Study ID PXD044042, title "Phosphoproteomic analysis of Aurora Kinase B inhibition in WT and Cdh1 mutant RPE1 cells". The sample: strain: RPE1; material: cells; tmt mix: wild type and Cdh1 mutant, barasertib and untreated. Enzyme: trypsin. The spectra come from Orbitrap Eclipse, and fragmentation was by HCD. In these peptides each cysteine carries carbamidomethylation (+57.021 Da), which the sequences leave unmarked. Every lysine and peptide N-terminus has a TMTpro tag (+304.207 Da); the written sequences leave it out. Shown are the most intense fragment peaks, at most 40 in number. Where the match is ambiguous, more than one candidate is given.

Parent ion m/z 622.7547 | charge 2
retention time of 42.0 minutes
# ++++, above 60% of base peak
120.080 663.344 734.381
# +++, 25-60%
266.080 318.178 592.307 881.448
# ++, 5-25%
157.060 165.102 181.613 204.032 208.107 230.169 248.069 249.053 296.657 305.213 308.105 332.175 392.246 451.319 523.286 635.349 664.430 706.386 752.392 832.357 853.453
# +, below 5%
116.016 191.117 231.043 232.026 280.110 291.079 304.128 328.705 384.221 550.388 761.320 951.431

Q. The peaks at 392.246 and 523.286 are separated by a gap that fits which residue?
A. The match is methionine (M): gap 131.040, residue mass 131.040.

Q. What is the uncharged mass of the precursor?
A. First m/z − 1.00728, then × 2: 1243.495 Da.

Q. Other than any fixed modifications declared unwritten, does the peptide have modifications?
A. The answer is yes: phosphorylation on S3.

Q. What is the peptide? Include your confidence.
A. SMS[Phospho]AAFCS (very high)

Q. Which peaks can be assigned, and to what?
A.
mz,ion
120.080,imm. F
248.069,y2-H2O
266.080,y2
280.110,int. FC-CO
305.213,intact tag
308.105,int. FC
392.246,b1
523.286,b2
592.307,b3-H3PO4
663.344,b4-H3PO4
734.381,b5-H3PO4
761.320,b4
832.357,b5
881.448,b6-H3PO4

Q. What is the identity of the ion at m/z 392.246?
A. m/z 392.246, ion b1, the first residue (S), charge 1+.

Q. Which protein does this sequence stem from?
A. Ras and Rab interactor 1 (RIN1, Q13671), residues 349 to 356.